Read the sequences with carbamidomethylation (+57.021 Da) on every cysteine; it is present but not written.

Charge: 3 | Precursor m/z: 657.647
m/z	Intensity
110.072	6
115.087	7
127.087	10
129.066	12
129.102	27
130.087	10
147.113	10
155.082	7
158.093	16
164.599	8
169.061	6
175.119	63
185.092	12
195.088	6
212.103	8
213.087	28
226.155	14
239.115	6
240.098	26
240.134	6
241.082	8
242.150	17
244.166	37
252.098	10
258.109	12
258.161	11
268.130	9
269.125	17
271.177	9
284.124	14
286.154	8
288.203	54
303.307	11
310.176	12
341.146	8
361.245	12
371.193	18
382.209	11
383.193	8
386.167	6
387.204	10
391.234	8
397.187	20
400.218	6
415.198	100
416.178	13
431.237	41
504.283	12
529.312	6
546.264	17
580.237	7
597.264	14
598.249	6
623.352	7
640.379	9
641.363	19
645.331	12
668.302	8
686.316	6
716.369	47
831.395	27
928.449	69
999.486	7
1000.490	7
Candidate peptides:
- QQEQTAQGTAPDAVDQQR (99%)
Mods: none
Elemental formula: C78H127N27O33
Calculated monoisotopic mass: 1969.9090 Da
Explained intensity: 39%
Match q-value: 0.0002
From protein: Lipopolysaccharide-responsive and beige-like anchor protein (Lrba, Q9ESE1)
Species: Mus musculus
Observed mass: 1969.919 Da
Identified fragments:
175.119: y1
431.237: y3
546.264: y4
645.331: y5
716.369: y6
831.395: y7
928.449: y8
999.486: y9
386.167: b3
686.316: b6
158.093: y1-NH3
286.154: y2-NH3
239.115: b2-H2O
240.098: b2-NH3
597.264: b5-H2O
598.249: b5-NH3
668.302: b6-H2O
284.124: internal APD
383.193: internal PDAV
1000.490: y9 iso1

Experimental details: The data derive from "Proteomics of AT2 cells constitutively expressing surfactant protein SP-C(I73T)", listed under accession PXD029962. Taxonomy: Mus musculus. Sample conditions: strain: C57BL/6J; material: isolated lung alveolar type 2 cells; genotype: wild type (WT/CreERT). The proteins underwent trypsin digestion. Peptides were fragmented with HCD and the spectra were recorded on Q Exactive HF.